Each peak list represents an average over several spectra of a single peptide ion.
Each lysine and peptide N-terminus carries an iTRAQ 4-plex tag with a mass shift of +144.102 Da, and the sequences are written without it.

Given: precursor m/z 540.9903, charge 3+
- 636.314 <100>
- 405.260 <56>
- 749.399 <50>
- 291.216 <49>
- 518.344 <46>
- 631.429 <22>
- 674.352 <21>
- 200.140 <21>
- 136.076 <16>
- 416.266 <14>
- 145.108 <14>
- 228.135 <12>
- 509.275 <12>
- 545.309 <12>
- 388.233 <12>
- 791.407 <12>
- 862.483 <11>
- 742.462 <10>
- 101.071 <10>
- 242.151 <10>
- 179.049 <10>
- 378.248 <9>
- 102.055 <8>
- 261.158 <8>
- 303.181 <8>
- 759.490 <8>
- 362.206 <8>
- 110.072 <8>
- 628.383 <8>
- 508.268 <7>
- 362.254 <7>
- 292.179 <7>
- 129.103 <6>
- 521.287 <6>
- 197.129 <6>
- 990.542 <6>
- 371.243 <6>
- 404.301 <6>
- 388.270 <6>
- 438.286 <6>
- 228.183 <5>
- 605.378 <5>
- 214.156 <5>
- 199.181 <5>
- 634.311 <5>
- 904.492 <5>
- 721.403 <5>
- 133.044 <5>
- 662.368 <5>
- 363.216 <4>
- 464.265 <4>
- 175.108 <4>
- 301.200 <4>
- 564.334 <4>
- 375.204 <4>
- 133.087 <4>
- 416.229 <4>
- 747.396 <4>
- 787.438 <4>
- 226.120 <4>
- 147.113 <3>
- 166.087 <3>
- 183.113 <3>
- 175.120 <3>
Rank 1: FATGDIIQIINK
Confidence in the match: 0.99
Could also be: n/a
PTMs: only the fixed ones
Elemental formula: C69[13C]6H125N17[15N]2O20
Monoisotopic mass: 1619.9490 Da
Share of listed intensity explained: 62%
Bond coverage: 11 of 11
Peak labels:
636.314 → b5
405.260 → y2
749.399 → b6
291.216 → y1
518.344 → y3
631.429 → y4
200.140 → int(IN-CO)
145.108 → whole tag
228.135 → int(IN)
388.233 → y2-NH3
862.483 → b7
742.462 → y5-NH3
101.071 → imm(Q)
242.151 → int(IQ)
759.490 → y5
292.179 → b1
521.287 → b4
990.542 → b8
214.156 → int(IQ-CO)
721.403 → a6
363.216 → b2
464.265 → b3

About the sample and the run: organism=Plasmodium falciparum. Frag. method: HCD.